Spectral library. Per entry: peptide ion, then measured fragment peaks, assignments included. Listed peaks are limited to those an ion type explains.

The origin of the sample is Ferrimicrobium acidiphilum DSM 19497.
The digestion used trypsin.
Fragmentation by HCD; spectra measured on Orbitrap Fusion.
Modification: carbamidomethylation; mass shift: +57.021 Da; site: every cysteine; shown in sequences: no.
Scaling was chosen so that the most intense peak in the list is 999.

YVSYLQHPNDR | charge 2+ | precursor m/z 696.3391
136.075	271	Y immonium
235.145	277	a2
263.140	199	b2
350.171	181	b3
440.220	185	y7(2+)
501.242	672	y4
521.755	159	y8(2+)
565.276	638	y9(2+)
638.301	496	y5
766.362	549	y6
879.440	269	y7
891.435	230	b7
1042.511	206	y8
1129.542	999	y9
P(correct): 99%

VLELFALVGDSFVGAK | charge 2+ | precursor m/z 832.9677
185.165	207	a2
213.160	315	b2
243.133	212	int LE
275.172	142	y3
342.202	358	b3
374.239	156	y4
455.282	144	b4
461.243	97	int ELFA
608.344	200	y6
673.389	236	b6
723.366	140	y7
780.391	999	y8
786.479	130	b7
879.461	642	y9
992.543	569	y10
1063.590	513	y11
1210.652	462	y12
1452.752	121	y14
P(correct): 99%